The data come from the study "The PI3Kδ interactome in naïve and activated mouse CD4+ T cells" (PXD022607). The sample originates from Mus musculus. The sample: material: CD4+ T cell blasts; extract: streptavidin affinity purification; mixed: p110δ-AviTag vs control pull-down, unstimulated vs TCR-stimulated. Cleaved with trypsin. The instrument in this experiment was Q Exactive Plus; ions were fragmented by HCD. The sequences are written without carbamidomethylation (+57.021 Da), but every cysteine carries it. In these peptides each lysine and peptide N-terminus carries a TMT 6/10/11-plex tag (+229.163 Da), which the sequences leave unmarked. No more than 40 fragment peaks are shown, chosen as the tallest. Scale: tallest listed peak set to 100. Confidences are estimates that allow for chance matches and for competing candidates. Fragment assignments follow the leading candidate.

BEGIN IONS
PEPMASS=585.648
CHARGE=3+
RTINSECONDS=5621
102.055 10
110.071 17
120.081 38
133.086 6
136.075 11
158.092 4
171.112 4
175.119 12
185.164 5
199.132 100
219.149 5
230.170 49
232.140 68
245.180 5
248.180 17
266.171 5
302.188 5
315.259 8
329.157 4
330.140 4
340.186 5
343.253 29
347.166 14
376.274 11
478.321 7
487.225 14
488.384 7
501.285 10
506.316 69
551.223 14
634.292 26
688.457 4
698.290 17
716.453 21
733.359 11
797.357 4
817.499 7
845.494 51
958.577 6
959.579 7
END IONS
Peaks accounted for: 175.119 is y1 | 232.140 is y2 | 347.166 is y3 | 551.223 is y5 | 698.290 is y6 | 797.357 is y7 | 343.253 is b1 | 506.316 is b2 | 716.453 is b4 | 845.494 is b5 | 958.577 is b6 | 158.092 is y1-NH3 | 329.157 is y3-H2O | 330.140 is y3-NH3 | 487.225 is y5-CH4SO | 634.292 is y6-CH4SO | 733.359 is y7-CH4SO | 315.259 is a1 | 478.321 is a2 | 688.457 is a4 | 817.499 is a5 | 340.186 is internal PLE | 102.055 is imm(E) | 120.081 is imm(F) | 136.075 is imm(Y) | 230.170 is intact tag | 959.579 is b6+i
Top candidate: LYPLEIVFGM(+15.99)N(+0.98)GR, high
Calculated monoisotopic mass: 1753.9276 Da
Matched intensity: 72%
Cleavages seen: 10 of 12
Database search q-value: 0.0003
Protein match: Exosome complex component RRP40 (Exosc3, Q7TQK4)
Taxon: Mus musculus
Stretches of unproven order: P3-L4, G9-M10